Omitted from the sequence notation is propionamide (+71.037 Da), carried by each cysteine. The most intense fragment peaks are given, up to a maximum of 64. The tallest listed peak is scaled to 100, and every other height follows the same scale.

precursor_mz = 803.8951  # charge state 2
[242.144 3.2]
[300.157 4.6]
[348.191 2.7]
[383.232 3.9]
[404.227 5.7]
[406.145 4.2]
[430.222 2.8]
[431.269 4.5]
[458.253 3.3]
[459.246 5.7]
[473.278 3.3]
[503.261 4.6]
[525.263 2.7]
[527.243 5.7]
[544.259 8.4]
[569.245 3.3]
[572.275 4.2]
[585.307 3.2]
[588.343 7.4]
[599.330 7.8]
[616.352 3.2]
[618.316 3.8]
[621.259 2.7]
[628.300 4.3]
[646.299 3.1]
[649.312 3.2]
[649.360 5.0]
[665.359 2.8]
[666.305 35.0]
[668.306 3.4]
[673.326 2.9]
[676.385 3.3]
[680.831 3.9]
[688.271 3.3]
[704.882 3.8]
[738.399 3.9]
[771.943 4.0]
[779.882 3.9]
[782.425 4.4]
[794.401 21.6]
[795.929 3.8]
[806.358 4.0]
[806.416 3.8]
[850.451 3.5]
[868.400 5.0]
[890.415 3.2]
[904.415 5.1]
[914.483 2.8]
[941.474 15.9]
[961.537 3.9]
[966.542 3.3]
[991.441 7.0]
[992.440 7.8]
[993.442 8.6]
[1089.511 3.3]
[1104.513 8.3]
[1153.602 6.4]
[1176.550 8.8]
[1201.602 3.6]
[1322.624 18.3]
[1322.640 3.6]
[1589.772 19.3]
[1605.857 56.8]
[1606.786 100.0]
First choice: GQVFALSTHPYGCR, 99%
Modifications: only the fixed ones | Chemical formula: C71H107N21O20S | Mass error: +2.1 ppm
Labelled peaks: b5 at 503.261, y9-NH3++ at 544.259, y4 at 569.245, b6-NH3 at 599.330, b6 at 616.352, y5 at 666.305, y7 at 904.415, b9 at 941.474, y8 at 991.441, y8 13C at 992.440, y8 13C2 at 993.442, y9 at 1104.513, b11 at 1201.602, y11 at 1322.624, precursor at 1606.786

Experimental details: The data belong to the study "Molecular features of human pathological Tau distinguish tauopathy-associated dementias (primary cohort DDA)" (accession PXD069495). The sample comes from Homo sapiens. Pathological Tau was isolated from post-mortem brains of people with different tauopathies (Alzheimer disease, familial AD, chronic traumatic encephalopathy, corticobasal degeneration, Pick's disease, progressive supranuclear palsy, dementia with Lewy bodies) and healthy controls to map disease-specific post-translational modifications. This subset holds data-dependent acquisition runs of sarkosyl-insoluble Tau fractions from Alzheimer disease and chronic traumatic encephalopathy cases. Recorded for this sample: material: cerebral cortex; clinical group: chronic traumatic encephalopathy; extract: sarkosyl-insoluble fraction. Enzymatic digestion was performed using trypsin. The experiment used timsTOF Pro as its mass spectrometer.